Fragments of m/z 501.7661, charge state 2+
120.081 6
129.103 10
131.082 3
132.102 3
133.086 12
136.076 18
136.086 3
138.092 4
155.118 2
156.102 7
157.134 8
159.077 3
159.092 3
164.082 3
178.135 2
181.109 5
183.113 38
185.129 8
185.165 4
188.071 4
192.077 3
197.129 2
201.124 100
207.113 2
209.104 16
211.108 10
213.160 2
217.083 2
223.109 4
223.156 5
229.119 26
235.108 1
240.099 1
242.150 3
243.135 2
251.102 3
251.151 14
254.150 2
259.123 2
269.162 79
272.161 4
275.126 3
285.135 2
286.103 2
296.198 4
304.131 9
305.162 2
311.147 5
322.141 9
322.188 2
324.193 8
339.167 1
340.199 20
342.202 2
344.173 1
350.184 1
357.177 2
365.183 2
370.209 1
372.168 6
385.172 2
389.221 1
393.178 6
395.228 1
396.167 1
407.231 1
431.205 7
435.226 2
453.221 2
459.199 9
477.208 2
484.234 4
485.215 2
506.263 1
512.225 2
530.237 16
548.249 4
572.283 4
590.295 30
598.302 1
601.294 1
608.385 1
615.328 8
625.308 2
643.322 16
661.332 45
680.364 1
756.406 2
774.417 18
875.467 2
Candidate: EVIASYAHL, 99%
Molecular formula: C46H71N11O14; Explained intensity: 71%; Bond coverage: 6 of 8; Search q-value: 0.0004; Taxon: Homo sapiens; Neutral mass: 1001.518 Da; Residues the ladder does not order: E1-V2, S5-Y6
Peak annotations:
132.102 → y1 +L
269.162 → y2 +H
340.199 → y3 +A
590.295 → y5 +SY
661.332 → y6 +A
774.417 → y7 +I
229.119 → b2 +EV
342.202 → b3 +I
251.151 → y2-18
322.188 → y3-18
572.283 → y5-18
643.322 → y6-18
756.406 → y7-18
211.108 → b2-18
324.193 → b3-18
395.228 → b4-18
201.124 → a2
131.082 → internal-AS-28
157.134 → internal-IA-28
159.077 → internal-AS
181.109 → internal-AH-28
185.129 → internal-IA
185.165 → internal-VI-28
207.113 → internal-YA-28
209.104 → internal-AH
213.160 → internal-VI
223.109 → internal-SY-28
235.108 → internal-YA
251.102 → internal-SY
254.150 → internal-IAS-18
272.161 → internal-IAS
304.131 → internal-ASY-18
322.141 → internal-ASY
372.168 → internal-YAH
393.178 → internal-ASYA
435.226 → internal-IASY
459.199 → internal-SYAH
136.076 → immonium Y

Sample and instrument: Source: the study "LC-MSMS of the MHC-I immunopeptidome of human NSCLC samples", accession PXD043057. Material from Homo sapiens was analysed. Recorded for this sample: material: lung tumor tissue; clinical group: non-small cell lung carcinoma; extract: MHC class I immunoprecipitation (W6/32), eluted peptides. The peptides were analyzed without enzymatic digestion. Instrument for these spectra: orbitrap.